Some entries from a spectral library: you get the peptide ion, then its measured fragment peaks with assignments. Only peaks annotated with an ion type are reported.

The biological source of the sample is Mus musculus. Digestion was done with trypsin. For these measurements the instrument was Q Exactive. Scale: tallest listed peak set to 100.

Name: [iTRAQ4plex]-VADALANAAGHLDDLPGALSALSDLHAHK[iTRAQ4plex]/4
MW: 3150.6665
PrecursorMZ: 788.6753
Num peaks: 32
110.071 77 H immonium
145.109 35 cleaved tag
155.082 26 internal PG
209.104 15 internal HA
226.118 51 internal PGA
291.214 74 y1
318.689 18 y4 2+
339.202 15 internal LPGA
366.177 21 internal HLD
428.273 73 y2
430.242 48 b3
499.310 67 y3
501.279 48 b4
568.303 18 b11 2+
614.363 50 b5
636.372 32 y4
682.356 17 b13 2+
685.400 36 b6
739.872 100 b14 2+
749.448 17 y5
780.937 16 y14 2+
781.434 20 b7-H2O
796.413 44 b15 2+
799.443 29 b7
870.480 32 b8
873.450 27 b17 2+
908.971 15 b18 2+
941.520 16 b9
951.513 37 y7
998.535 23 b10
1064.595 22 y8
1222.669 27 y10
Confidence in the match: very high, 99%

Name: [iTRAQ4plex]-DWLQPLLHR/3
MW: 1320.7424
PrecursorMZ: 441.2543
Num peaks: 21
101.071 30 Q immonium
110.071 63 H immonium
145.109 39 cleaved tag
158.092 17 y1-NH3
159.091 27 W immonium
175.119 100 y1
183.149 26 internal PL-CO
211.144 16 internal PL
251.150 23 internal LH
260.136 66 b1
295.151 28 y2-NH3
312.177 34 y2
408.234 12 y3-NH3
418.221 22 a2
425.262 64 y3
446.215 73 b2
531.305 26 a3
538.346 44 y4
559.299 49 b3
635.399 95 y5
687.359 14 b4
Confidence in the match: very high, 99%